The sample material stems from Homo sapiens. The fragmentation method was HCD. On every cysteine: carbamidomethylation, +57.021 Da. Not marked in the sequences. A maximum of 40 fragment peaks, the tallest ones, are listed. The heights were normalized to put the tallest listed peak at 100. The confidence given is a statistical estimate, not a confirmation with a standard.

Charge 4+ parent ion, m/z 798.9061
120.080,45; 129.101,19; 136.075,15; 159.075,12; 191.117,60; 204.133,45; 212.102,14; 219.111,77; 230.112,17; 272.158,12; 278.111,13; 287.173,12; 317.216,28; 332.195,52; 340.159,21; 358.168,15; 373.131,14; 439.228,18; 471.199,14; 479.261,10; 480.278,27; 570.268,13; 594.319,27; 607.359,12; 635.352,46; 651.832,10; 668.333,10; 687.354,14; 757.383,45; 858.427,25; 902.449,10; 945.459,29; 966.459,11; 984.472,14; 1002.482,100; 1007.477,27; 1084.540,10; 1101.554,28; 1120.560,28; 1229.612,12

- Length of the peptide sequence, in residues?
  The peptide has 31 residues.

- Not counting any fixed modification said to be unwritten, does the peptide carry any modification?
  No, none to report.

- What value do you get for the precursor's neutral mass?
  3191.595 Da, obtained as 4 × (m/z − 1.00728).

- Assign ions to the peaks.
  204.133 = y2 | 317.216 = y3 | 480.278 = y4 | 594.319 = y5 | 757.383 = y6 | 858.427 = y7 | 945.459 = y8 | 1002.482 = y9 | 1101.554 = y10 | 1229.612 = y12 | 219.111 = b2 | 332.195 = b3 | 479.261 = b4 | 635.352 = b6 | 1007.477 = b9 | 1120.560 = b10 | 129.101 = y1-H2O | 984.472 = y9-H2O | 191.117 = a2 | 607.359 = a6 | 159.075 = internal-SA | 212.102 = internal-GAT-H2O | 230.112 = internal-GAT | 272.158 = internal-LSA | 278.111 = internal-YN | 373.131 = internal-DEQ | 120.080 = immonium F | 136.075 = immonium Y

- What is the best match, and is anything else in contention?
    AFLFGVDEQLLSALVMGATGAVGSTYNYLGK, near certain

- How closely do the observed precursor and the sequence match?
  The calculated value is m/z 798.9126, and the resulting error is -8.1 ppm.

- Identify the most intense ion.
  Peak m/z 1002.482 -> y9: the last 9 residues (GSTYNYLGK), charge 1+.

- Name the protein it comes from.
  N-acetylneuraminate lyase (NPL, Q9BXD5), residues 195 to 225.

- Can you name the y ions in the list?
  y2, y3, y4, y5, y6, y7, y8, y9, y10 and y12.